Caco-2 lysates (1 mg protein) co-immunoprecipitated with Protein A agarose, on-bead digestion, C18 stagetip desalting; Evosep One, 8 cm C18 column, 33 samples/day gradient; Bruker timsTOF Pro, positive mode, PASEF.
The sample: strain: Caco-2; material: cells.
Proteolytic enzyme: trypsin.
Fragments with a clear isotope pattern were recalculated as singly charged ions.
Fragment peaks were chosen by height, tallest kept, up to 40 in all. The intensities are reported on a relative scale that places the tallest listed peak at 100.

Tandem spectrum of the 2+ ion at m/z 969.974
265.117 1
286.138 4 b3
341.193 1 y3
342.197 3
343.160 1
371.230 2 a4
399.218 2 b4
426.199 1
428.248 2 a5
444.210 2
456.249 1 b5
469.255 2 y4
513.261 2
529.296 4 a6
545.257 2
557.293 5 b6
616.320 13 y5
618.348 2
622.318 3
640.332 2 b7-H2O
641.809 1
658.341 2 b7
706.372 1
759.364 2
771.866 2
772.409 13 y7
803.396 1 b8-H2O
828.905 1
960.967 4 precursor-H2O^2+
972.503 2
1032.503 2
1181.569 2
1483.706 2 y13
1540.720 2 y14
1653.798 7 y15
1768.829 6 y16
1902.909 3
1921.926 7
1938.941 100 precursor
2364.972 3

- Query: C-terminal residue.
  Lysine (K)

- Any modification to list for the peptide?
  Yes, list carbamidomethylation on C10.

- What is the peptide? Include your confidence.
  GIDLGTTYSC(+57.02)VGVFQHGK
Confidence: 99%
Competing matches: none close

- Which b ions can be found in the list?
  b3, b4, b5, b6 and b7.